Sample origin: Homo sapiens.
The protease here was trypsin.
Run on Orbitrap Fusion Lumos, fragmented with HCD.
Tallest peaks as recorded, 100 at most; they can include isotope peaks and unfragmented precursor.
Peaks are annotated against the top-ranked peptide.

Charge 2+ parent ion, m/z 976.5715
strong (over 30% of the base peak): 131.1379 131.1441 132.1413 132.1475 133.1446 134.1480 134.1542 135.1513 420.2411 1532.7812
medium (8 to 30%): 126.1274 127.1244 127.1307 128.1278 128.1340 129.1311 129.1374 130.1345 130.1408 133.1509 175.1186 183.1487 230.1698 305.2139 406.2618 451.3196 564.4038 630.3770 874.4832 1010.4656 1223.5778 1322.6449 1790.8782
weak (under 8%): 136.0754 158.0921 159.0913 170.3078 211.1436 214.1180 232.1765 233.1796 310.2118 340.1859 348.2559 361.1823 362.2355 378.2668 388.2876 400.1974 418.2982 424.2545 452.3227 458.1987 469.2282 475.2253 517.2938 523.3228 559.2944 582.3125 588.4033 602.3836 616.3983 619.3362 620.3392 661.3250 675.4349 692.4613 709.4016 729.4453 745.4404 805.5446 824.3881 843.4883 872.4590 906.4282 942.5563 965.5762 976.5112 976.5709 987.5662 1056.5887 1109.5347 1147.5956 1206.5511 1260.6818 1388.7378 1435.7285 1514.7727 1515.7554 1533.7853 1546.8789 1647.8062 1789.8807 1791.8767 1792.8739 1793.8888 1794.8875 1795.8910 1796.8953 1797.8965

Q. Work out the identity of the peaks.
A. tag reporter 126.1274 | tag reporter 127.1244 | tag reporter 127.1307 | tag reporter 128.1278 | tag reporter 128.1340 | tag reporter 129.1311 | tag reporter 129.1374 | tag reporter 130.1345 | tag reporter 130.1408 | tag reporter 131.1379 | tag reporter 131.1441 | tag reporter 132.1413 | tag reporter 132.1475 | tag reporter 133.1446 | tag reporter 133.1509 | tag reporter 134.1480 | tag reporter 134.1542 | tag reporter 135.1513 | cleaved tag 305.2139 | internal-PLE 340.1859 | a1 378.2668 | b1 406.2618 | y1 451.3196 | y1 M+1 452.3227 | internal-PLEE 469.2282 | y2 564.4038 | internal-PLEEL 582.3125 | a3 588.4033 | b3 616.3983 | y3-NH3 675.4349 | y3 692.4613 | b4 745.4404 | y4 805.5446 | b5 874.4832 | y5 965.5762 | parent^2 976.5709 | b6 987.5662 | b7 1147.5956 | b8 1260.6818 | b9 1388.7378 | y10 1546.8789

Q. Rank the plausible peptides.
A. (tmtpro)-TPLEELC(cam)LQIK(tmtpro) (confidence 99%)